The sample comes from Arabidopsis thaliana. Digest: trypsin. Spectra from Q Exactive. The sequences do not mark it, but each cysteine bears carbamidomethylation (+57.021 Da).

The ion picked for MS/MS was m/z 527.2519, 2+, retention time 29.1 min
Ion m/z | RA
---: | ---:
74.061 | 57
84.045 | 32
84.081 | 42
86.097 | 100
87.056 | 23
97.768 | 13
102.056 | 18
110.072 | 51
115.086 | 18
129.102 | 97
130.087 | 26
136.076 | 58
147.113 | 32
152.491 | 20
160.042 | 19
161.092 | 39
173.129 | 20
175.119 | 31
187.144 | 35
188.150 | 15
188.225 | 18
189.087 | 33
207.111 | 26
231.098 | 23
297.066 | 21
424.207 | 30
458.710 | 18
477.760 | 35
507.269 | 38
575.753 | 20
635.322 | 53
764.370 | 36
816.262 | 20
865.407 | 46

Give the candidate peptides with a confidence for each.
1. TSTEQGFQR, 0.99

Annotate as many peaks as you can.
74.061 is a1+, 84.045 is E-H2O immonium, 102.056 is E immonium, 161.092 is a2+, 175.119 is y1+, 189.087 is b2+, 424.207 is y7-H2O++, 507.269 is y4+, 635.322 is y5+, 764.370 is y6+, 865.407 is y7+

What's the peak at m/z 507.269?
Peak at m/z 507.269, assigned y4+: the last 4 residues (GFQR), charge 1+.

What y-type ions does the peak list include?
y1, y4, y5, y6 and y7.

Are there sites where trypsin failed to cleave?
The peptide contains none.